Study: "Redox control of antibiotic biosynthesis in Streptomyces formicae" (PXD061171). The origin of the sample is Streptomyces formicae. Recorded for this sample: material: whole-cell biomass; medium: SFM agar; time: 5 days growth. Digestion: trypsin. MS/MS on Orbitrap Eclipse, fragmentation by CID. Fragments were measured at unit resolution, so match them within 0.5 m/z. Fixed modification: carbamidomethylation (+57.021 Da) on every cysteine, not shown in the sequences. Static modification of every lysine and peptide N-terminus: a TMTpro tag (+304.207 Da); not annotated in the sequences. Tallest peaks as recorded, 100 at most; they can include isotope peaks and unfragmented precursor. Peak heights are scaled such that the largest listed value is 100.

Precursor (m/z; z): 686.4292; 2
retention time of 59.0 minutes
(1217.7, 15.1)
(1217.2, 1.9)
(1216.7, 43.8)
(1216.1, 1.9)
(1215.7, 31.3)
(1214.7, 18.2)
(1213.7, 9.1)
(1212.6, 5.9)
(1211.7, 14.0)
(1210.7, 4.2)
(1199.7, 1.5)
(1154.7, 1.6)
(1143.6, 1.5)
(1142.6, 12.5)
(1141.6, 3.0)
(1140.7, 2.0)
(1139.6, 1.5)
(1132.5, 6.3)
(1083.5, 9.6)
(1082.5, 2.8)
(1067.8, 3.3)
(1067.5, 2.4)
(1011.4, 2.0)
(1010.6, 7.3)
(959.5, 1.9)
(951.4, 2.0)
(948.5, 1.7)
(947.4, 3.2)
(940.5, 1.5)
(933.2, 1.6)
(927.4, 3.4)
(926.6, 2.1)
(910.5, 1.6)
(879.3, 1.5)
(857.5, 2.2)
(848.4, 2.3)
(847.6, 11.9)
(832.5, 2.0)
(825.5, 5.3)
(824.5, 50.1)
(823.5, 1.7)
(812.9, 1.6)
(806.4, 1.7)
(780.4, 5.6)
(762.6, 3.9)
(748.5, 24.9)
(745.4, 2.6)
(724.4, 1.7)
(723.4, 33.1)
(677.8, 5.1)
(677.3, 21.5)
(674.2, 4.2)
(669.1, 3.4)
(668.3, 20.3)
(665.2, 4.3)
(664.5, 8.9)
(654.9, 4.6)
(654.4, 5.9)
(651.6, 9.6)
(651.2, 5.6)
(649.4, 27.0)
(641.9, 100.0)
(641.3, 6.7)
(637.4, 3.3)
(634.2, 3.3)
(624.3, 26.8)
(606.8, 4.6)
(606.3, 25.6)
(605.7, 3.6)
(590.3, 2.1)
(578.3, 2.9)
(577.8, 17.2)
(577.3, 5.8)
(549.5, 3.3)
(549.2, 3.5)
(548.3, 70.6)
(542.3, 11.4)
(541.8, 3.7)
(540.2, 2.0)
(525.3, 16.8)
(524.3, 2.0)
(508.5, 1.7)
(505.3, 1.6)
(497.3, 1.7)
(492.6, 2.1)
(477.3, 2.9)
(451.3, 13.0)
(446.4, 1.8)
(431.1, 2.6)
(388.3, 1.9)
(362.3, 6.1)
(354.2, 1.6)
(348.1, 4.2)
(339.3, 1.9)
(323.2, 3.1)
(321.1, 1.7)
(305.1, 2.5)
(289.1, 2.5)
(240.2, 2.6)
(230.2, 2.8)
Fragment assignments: 451.3: y1 +K, 548.3: y2 +P, 649.4: y3 +T, 748.5: y4 +V, 847.6: y5 +V, 1010.6: y6 +Y, 362.3: b1 +G, 525.3: b2 +Y, 624.3: b3 +V, 723.4: b4 +V, 824.5: b5 +T, 606.3: b3-18, 677.3: parent-18^2+, 549.2: y2 13C, 724.4: b4 13C, 825.5: b5 13C, 848.4: y5 13C, 1011.4: y6 13C
Peptide matches: {"GYVVTPK": 0.99}
Modified residues: only the fixed ones; Elemental formula: C52[13C]14H108N10[15N]4O16; Theoretical neutral mass: 1370.8419 Da; Matched intensity: 40%; Backbone bonds with an ion: 6 of 6; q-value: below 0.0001; Organism: Streptomyces formicae; Neutral mass: 1370.844 Da; Residues whose order the peaks leave open: none